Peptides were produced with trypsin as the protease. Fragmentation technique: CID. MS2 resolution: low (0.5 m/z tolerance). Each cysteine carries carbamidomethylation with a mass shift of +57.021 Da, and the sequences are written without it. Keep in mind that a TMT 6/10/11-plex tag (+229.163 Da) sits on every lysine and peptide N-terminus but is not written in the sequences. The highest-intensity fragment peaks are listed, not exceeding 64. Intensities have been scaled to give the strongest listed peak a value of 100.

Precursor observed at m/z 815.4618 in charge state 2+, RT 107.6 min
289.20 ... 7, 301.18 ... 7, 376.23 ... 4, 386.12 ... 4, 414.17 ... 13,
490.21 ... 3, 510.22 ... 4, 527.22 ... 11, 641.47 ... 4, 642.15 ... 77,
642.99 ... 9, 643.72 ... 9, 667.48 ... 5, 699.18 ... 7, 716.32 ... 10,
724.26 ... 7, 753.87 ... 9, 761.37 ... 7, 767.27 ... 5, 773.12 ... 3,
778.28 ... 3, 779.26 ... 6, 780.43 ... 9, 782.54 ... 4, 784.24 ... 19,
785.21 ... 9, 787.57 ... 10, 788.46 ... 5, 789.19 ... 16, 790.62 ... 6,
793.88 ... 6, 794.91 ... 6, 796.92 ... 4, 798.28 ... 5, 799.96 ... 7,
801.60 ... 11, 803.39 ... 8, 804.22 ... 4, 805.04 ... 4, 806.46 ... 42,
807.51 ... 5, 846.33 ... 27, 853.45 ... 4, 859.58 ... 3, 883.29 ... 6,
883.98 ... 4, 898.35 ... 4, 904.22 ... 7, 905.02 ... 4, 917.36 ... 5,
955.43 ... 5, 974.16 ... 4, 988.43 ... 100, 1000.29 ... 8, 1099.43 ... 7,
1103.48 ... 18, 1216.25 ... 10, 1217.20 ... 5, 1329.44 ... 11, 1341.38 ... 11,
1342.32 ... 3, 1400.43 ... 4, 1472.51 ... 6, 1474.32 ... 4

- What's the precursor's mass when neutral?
  1628.909 Da, i.e. (m/z − 1.00728) × 2.

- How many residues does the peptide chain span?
  Its length is 13 residues.

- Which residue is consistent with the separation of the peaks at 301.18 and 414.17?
  Subtraction gives 112.99, which matches the residue mass of leucine or isoleucine (L/I) (113.08).

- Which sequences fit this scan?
  1. ALIDGFPGVLENR (0.99)

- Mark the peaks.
  b1 301.18, a2 386.12, b2 414.17, b3 527.22, b4 642.15, b4+i 642.99, b5 699.18, y7-NH3 767.27, y7 784.24, y7+i 785.21, p-H2O^2 806.46, b6 846.33, y9 988.43, b8 1000.29, b9 1099.43, y10 1103.48, y11 1216.25, y11+i 1217.20, y12 1329.44, b11 1341.38, b11+i 1342.32

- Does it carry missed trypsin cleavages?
  There are none.

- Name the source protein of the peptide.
  Clavesin-1 (Clvs1, Q9D4C9), residues 121 to 133.

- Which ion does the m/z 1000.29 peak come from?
  The peak at m/z 1000.29 is b8: the first 8 residues (ALIDGFPG), charge 1+.